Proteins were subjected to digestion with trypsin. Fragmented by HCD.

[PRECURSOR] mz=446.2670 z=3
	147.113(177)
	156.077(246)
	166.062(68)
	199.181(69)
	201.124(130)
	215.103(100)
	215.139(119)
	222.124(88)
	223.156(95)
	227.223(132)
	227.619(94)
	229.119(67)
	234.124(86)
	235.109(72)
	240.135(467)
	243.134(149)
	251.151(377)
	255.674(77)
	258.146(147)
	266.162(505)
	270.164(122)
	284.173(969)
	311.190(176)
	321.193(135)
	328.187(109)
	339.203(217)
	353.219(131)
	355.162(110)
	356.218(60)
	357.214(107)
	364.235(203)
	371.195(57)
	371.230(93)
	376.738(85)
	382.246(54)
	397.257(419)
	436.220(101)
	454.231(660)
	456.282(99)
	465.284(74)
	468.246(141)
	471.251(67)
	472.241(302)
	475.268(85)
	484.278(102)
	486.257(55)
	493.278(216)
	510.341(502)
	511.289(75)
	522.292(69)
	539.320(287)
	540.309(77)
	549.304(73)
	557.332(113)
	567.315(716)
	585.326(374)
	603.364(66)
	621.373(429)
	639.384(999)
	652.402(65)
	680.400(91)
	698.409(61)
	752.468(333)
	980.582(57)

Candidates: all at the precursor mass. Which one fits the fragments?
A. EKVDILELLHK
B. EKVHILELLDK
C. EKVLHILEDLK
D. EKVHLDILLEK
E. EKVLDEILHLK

A = EKVDILELLHK.

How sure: high, 99%
Fragment assignments: 147.113 = y1, 201.124 = internal DI-CO, 215.103 = internal VD, 215.139 = internal LE-CO, 223.156 = internal LH-CO, 227.619 = b4-H2O²⁺, 229.119 = internal DI, 240.135 = b2-H2O, 243.134 = internal LE, 251.151 = internal LH, 255.674 = y4²⁺, 258.146 = b2, 266.162 = y2-H2O, 284.173 = y2, 311.190 = y5-H2O²⁺, 328.187 = internal VDI, 339.203 = b3-H2O, 356.218 = internal ILE, 357.214 = b3, 364.235 = internal LLH, 376.738 = y6²⁺, 397.257 = y3, 454.231 = b4-H2O, 456.282 = internal KVDI, 472.241 = b4, 493.278 = internal ELLH, 510.341 = y4, 557.332 = a5, 567.315 = b5-H2O, 585.326 = b5, 621.373 = y5-H2O, 639.384 = y5, 680.400 = b6-H2O, 698.409 = b6, 752.468 = y6, 980.582 = y8